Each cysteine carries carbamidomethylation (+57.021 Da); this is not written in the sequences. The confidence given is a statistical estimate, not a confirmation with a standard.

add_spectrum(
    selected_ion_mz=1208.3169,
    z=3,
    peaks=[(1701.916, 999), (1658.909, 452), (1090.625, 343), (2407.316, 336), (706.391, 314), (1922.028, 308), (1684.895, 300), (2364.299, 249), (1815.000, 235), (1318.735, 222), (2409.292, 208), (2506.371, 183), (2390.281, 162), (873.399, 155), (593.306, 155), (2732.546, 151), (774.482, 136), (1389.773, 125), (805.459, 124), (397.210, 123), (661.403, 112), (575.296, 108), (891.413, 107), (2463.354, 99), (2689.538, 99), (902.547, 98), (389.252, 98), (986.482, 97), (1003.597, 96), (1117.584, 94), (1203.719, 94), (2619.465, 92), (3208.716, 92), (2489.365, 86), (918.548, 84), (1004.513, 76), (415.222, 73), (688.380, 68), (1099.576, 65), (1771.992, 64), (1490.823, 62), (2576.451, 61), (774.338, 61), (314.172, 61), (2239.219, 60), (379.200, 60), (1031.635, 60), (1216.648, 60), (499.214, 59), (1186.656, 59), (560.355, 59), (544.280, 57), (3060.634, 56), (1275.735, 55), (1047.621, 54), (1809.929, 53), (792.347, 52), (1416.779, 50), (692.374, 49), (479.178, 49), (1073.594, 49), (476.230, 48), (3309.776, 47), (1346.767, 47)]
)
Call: EALTFDDVLLVPAHSTVLPNTADLSTQLTK(+43.01)TIR
Conf.: highly likely, 90%
Formula: C160H264N42O53
Precursor mass error: +1.0 ppm
Intensity explained: 70%
From protein: Inosine-5'-monophosphate dehydrogenase (guaB, A0A330EP11)
Species: Enterobacter cloacae
Precursor neutral mass: 3621.929 Da
Labelled peaks:
| m/z | ion |
|---|---|
| 314.17 | b3 |
| 389.25 | y3 |
| 397.21 | b4-H2O |
| 415.22 | b4 |
| 479.18 | internal-TFDD |
| 499.21 | internal-PNTAD |
| 544.28 | b5-H2O |
| 560.36 | y4 |
| 593.31 | internal-PAHSTV |
| 661.40 | y5 |
| 774.34 | b7-H2O |
| 774.48 | y6 |
| 792.35 | b7 |
| 873.40 | b8-H2O |
| 891.41 | b8 |
| 902.55 | y7 |
| 986.48 | b9-H2O |
| 1003.60 | y8 |
| 1004.51 | b9 |
| 1073.59 | y9-NH3 |
| 1090.63 | y9 |
| 1099.58 | b10-H2O |
| 1117.58 | b10 |
| 1203.72 | y10 |
| 1216.65 | b11 |
| 1318.74 | y11 |
| 1389.77 | y12 |
| 1490.82 | y13 |
| 1684.90 | y15-NH3 |
| 1701.92 | y15 |
| 1815.00 | y16 |
| 1922.03 | b18 |
| 2239.22 | y20 |
| 2390.28 | y22-NH3 |
| 2407.32 | y22 |
| 2489.37 | y23-NH3 |
| 2506.37 | y23 |
| 2619.47 | y24 |
| 2732.55 | y25 |
| 3208.72 | y29 |
| 3309.78 | y30 |

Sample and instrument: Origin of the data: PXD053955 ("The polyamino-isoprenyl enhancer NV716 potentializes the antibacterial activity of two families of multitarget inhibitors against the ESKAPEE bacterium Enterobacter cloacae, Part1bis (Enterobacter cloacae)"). Species sampled: Enterobacter cloacae. Sample conditions: strain: ATCC 23355; material: cell lysate; extract: streptavidin enrichment of click-labelled proteins. The protease used was trypsin. Recorded on Q Exactive Plus. The software merged each recognised isotope cluster into one peak at charge 1.